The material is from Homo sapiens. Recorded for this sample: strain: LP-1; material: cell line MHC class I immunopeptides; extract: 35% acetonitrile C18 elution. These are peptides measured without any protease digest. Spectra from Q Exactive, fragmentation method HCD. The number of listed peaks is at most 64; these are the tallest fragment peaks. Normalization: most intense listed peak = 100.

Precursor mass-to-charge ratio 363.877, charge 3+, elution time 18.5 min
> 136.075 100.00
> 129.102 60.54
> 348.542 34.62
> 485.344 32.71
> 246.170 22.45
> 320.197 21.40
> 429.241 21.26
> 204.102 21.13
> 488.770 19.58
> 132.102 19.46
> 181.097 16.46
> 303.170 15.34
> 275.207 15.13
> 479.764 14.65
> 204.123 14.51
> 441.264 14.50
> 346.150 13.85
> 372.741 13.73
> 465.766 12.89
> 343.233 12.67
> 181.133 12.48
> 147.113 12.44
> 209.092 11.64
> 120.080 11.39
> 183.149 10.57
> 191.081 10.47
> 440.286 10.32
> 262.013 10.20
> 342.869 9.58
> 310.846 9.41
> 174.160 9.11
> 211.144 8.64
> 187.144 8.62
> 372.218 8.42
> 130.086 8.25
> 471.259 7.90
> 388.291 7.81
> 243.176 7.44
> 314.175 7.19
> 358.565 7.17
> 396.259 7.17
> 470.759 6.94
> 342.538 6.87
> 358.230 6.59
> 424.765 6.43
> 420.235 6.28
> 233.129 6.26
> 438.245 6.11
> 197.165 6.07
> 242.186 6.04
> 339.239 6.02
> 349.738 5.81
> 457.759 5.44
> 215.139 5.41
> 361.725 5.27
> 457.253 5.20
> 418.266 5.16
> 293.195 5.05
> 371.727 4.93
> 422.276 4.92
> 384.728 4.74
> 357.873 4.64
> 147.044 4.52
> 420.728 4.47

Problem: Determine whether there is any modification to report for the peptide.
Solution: Yes, as follows: cyclisation to pyroglutamate on the N-terminus.

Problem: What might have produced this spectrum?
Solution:
1. (pyro)-QPHLRKNTL - 99%

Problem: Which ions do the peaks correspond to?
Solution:
| m/z | ion |
|---|---|
| 429.241 | b7++ |
| 132.102 | y1 |
| 181.097 | a2 |
| 479.764 | b8++ |
| 441.264 | y7++ |
| 346.150 | b3 |
| 372.741 | y6++ |
| 209.092 | b2 |
| 191.081 | b2-H2O |
| 372.218 | b6++ |
| 471.259 | b8-NH3++ |
| 470.759 | b8-H2O++ |
| 420.235 | b7-H2O++ |
| 215.139 | y2-H2O |
| 357.873 | precursor-H2O+++ |
| 420.728 | b7-NH3++ |

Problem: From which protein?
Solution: E3 ubiquitin-protein ligase RNF135 (RNF135, Q8IUD6), residues 69 to 77.

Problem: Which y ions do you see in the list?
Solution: y1, y6 and y7.

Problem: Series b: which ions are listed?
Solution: b2, b3, b6, b7 and b8.

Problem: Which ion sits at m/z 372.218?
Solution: m/z 372.218 represents b6++, namely the first 6 residues (QPHLRK), charge 2+.